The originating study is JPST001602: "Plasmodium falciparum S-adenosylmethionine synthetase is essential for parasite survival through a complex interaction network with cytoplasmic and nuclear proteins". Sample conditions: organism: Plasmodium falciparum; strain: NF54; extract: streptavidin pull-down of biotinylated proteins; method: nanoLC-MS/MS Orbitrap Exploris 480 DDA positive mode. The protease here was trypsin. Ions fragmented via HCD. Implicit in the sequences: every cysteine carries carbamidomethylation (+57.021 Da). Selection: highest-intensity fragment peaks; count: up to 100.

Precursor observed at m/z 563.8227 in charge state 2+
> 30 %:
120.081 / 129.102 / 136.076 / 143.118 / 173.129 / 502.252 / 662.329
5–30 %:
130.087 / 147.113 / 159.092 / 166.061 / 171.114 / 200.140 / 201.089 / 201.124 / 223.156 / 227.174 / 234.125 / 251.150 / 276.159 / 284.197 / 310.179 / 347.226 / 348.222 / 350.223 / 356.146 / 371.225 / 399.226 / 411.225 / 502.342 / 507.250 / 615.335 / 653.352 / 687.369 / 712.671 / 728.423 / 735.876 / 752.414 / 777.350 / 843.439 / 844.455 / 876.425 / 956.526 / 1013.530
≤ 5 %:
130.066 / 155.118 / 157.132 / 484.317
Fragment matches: y1-H2O (129.102), y1-NH3 (130.087), a2 (143.118), y1 (147.113), b2 (171.114), y2 (276.159), b3 (284.197), int. PEE (356.146), b4 (399.226), y4 (502.252), y5 (615.335), y6 (728.423), y7 (843.439), y8 (956.526)
Assignment: GLLDIIPEEK
Confidence in the match: almost certain
Molecular formula: C51H87N11O17
Precursor error: +2.4 ppm
Explained intensity: 44%
Cleavages seen: 7 of 9
Observed mass: 1125.631 Da
Order not shown by the fragments: G1-L2, P7-E8